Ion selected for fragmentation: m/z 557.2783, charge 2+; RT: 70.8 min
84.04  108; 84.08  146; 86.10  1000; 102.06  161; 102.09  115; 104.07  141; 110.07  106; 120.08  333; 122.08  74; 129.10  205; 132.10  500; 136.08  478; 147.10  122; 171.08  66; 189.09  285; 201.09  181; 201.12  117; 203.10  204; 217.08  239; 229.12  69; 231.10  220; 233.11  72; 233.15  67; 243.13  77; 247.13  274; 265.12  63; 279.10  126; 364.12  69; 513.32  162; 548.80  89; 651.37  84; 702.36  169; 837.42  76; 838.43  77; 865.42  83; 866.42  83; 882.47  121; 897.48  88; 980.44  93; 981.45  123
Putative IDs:
1. SEM[+15.9949]VKLYDL, probability 99%
PTMs: oxidation on M3 | Formula: C49H80N10O17S | Precursor error: -0.3 ppm | Intensity explained: 53% | Cleavages seen: 5 of 8 | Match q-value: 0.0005 | Protein: WD repeat-containing protein 82 (WDR82, Q6UXN9) | Position in protein: 168-176 | Species: Homo sapiens | Order taken from the database: S1-E2, K5-Y7
Marked peaks: {"y1": 132.10, "y2": 247.13, "y5": 651.37, "y7": 897.48, "b2": 217.08, "b3": 364.12, "y2-H2O": 229.12, "a2": 189.09, "int YD": 279.10, "Imm-E-H2O": 84.04, "Imm-K-NH3": 84.08, "Imm-L/I": 86.10, "Imm-E": 102.06, "Imm-Y": 136.08}

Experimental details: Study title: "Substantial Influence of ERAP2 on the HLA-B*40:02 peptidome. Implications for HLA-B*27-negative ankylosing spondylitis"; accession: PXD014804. The sample was taken from Homo sapiens. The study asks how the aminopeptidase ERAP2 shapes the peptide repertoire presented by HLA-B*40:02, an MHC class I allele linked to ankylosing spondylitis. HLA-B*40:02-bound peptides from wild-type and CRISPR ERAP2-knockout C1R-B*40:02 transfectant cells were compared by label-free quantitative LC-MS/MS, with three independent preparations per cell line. The sample: strain: HMy2.C1R transfected with HLA-B*40:02; material: B lymphoblastoid cells; extract: HLA class I-bound peptides (W6/32 immunoaffinity, acid elution). These are peptides measured without any protease digest. MS2 spectra: HCD, acquired on Q Exactive.